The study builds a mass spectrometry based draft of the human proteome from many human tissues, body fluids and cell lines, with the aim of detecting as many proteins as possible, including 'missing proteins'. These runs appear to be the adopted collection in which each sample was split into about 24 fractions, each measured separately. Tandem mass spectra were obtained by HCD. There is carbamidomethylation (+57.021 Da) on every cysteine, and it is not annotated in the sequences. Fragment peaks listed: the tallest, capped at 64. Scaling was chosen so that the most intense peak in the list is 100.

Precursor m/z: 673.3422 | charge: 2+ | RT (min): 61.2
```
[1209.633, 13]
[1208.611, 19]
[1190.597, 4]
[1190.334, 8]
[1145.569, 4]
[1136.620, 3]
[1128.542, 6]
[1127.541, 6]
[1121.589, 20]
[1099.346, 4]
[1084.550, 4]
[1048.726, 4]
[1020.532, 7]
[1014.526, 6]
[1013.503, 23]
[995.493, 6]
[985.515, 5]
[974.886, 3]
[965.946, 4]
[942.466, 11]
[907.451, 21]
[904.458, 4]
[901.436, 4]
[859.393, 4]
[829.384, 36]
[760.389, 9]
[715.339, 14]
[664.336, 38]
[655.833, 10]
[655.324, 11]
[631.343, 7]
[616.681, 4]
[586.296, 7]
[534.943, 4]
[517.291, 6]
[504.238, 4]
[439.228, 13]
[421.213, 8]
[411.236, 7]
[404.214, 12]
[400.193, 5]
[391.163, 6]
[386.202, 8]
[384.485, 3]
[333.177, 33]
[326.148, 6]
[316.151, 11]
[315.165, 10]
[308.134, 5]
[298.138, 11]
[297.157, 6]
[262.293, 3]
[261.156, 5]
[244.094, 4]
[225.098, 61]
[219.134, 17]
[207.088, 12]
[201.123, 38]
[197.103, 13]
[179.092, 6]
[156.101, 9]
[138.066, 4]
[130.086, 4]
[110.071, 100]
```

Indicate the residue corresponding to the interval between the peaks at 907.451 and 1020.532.
For a gap of 113.081, the match is leucine or isoleucine (L/I), with residue mass 113.084.

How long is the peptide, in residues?
Length: 12 residues.

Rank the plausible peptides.
HSTIFENLAN(deam)KA
Estimated confidence: firm, 99%
Competing matches: none close

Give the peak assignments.
y3 333.177; y4 404.214; y5 517.291; y6 631.343; y7 760.389; y8 907.451; y9 1020.532; y10 1121.589; y11 1208.611; b2 225.098; b3 326.148; b4 439.228; b5 586.296; b6 715.339; b7 829.384; b8 942.466; b9 1013.503; b10 1128.542; y2-NH3 201.123; y3-H2O 315.165; y3-NH3 316.151; y4-H2O 386.202; y11-H2O 1190.597; b2-H2O 207.088; b3-H2O 308.134; b4-H2O 421.213; b9-H2O 995.493; a2 197.103; a4 411.236; a9 985.515; precursor-H2O++ 664.336; internal EN 244.094; internal FEN 391.163; immonium H 110.071

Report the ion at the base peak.
Assignment for m/z 110.071: immonium H, i.e. the immonium ion of histidine.